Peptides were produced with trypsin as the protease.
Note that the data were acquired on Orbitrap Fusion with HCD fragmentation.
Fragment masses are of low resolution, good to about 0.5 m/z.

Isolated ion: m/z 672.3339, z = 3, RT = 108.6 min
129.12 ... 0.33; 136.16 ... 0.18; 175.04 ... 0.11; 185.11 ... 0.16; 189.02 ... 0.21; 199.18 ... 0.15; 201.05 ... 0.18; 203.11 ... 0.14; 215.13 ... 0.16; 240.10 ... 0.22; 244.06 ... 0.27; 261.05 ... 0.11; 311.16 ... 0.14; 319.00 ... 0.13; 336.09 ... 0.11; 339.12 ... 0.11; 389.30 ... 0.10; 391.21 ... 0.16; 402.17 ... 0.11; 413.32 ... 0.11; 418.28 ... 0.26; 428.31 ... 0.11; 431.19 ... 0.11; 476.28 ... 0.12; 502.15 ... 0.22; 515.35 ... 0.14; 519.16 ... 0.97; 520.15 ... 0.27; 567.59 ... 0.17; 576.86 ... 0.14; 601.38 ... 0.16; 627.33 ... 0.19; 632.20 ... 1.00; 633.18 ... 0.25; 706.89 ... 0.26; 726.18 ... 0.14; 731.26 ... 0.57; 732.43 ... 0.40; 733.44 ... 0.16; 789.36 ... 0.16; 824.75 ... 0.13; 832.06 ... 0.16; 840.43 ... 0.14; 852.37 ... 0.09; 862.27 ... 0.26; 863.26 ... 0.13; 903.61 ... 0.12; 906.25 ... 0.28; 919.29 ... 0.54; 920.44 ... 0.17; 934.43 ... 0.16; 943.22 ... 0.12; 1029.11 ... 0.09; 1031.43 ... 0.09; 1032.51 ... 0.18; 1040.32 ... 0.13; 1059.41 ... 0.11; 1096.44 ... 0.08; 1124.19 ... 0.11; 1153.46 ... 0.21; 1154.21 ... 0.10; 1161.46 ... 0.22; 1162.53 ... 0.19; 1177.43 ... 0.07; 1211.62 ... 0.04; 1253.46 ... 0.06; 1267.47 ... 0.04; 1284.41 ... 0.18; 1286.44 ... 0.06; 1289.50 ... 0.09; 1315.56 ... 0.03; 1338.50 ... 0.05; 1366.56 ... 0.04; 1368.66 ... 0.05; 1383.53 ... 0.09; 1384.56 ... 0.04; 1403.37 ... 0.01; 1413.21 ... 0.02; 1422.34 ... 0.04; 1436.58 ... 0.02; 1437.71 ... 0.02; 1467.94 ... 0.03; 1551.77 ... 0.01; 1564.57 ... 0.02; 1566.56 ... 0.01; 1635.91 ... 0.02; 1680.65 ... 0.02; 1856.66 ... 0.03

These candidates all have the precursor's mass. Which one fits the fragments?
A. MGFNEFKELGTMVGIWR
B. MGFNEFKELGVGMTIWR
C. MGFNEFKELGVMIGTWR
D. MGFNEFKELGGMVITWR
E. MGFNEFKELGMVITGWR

Final answer: E, MGFNEFKELGMVITGWR.

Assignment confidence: firm, 99%
Assignments: 175.04: y1, 418.28: y3, 519.16: y4, 632.20: y5, 731.26: y6, 862.27: y7, 919.29: y8, 1032.51: y9, 1161.46: y10, 1289.50: y11, 1436.58: y12, 840.43: y14(2+), 189.02: b2, 336.09: b3, 726.18: b6, 1096.44: b9, 1153.46: b10, 1284.41: b11, 1383.53: b12, 502.15: y4-17, 1267.47: b11-17, 1366.56: b12-17, 520.15: y4 isotope, 633.18: y5 isotope, 863.26: y7 isotope, 920.44: y8 isotope, 1162.53: y10 isotope, 1384.56: b12 isotope